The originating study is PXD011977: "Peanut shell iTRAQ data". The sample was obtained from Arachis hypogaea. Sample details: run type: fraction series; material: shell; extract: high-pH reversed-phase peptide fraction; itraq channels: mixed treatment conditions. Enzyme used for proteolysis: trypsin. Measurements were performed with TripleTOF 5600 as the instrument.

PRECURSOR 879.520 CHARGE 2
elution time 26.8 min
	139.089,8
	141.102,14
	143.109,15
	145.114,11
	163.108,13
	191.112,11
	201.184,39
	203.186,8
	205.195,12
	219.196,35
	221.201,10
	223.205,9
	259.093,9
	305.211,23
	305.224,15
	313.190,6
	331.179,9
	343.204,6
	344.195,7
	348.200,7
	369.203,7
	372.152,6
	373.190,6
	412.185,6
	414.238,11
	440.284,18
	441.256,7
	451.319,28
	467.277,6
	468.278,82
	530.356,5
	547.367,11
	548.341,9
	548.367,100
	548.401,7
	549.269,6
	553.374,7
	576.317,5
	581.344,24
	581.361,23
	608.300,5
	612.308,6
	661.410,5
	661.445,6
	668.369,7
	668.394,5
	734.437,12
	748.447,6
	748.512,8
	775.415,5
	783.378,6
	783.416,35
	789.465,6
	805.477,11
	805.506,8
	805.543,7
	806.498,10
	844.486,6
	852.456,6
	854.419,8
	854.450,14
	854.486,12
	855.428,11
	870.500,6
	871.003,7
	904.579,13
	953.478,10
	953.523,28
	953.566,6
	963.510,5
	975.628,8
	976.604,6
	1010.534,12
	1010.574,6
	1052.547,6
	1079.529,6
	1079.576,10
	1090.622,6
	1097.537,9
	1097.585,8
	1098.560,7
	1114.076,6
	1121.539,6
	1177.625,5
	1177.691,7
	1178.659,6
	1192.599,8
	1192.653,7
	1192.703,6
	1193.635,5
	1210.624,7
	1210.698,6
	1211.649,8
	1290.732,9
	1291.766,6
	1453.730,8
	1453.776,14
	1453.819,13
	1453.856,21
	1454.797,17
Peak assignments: y1 +K[+304.2054] at 451.32; y2 +P at 548.37; y3 +L at 661.45; y5 +GS at 805.51; y6 +V at 904.58; y7 +A at 975.63; y8 +D at 1090.62; y9 +S at 1177.69; y10 +I at 1290.73; b1 +[+304.2054]-Y at 468.28; b2 +I at 581.36; b3 +S at 668.39; b4 +D at 783.42; b5 +A at 854.45; b6 +V at 953.52; b7 +G at 1010.53; b8 +S at 1097.59; y2-H2O at 530.36; b8-H2O at 1079.58; b9-H2O at 1192.65; a1 at 440.28; a2 at 553.37; precursor-H2O 2+ at 870.50; precursor-NH3 2+ at 871.00; cleaved tag at 305.21
Proposed sequence: [+304.2054]-YISDAVGSLPK[+304.2054] - secure
Molecular formula: C66[13C]14H132N18[15N]2O23
Bonds covered: 10 of 10
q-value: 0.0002
Organism: Arachis hypogaea
Precursor neutral mass: 1757.025 Da